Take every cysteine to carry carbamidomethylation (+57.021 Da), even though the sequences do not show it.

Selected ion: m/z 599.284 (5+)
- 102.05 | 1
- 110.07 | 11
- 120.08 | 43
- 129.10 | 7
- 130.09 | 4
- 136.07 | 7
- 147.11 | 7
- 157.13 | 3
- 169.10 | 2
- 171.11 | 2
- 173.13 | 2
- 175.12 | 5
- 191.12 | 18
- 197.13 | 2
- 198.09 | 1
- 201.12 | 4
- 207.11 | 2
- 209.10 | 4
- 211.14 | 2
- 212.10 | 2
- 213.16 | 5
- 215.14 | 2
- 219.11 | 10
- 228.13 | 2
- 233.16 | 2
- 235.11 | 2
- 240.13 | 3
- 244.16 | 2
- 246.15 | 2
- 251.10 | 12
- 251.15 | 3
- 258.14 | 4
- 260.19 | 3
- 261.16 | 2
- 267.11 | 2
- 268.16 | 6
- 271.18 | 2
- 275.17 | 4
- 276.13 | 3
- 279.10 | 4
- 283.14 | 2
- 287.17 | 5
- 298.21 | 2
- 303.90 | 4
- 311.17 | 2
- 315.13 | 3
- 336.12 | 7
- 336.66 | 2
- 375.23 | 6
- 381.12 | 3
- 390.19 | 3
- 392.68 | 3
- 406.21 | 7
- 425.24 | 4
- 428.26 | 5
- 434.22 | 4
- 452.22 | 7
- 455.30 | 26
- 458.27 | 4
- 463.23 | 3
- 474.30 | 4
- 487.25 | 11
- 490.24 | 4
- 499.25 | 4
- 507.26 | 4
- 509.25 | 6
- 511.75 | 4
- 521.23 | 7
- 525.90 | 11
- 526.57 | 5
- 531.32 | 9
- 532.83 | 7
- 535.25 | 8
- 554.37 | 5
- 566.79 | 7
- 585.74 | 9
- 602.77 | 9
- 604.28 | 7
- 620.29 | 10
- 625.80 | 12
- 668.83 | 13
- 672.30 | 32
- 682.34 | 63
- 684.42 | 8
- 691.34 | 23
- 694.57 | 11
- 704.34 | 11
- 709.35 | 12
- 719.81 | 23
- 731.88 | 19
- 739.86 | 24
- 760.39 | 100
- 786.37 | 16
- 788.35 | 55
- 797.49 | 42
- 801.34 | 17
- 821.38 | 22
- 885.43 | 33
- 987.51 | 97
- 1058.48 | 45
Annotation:
- y1 +K, 147.11
- y2 +Q, 275.17
- y3 +M, 406.21
- y4 +E, 535.25
- y5 +H, 672.30
- y5++, 336.66
- y6 +E, 801.34
- y9++ +FQQ, 602.77
- y11++ +AY, 719.81
- y12++ +H, 788.35
- y12+++, 525.90
- b2 +FA, 219.11
- b14++, 709.35
- y1-H2O, 129.10
- y1-NH3, 130.09
- y2-NH3, 258.14
- a2, 191.12
- E immonium, 102.05
- H immonium, 110.07
- F immonium, 120.08
- Y immonium, 136.07
Leading candidate: FAASGVHGLSYDVLHAYFQQEHEMQK
Estimated confidence: 0.90
Matched intensity: 26%; Bonds covered: 10 of 25; Residues the ladder does not order: F1-A2, A3-L14, A16-Y17, F18-Q20

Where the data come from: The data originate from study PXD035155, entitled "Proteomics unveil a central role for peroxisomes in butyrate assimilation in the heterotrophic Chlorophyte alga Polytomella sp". Biological source: Polytomella sp. SAG 198.80. The sample: strain: SAG 198.80; material: cells; medium: HAP medium with acetate (1 gC/L); time: exponential growth phase. Digested with trypsin. The peptides were measured on Q Exactive HF.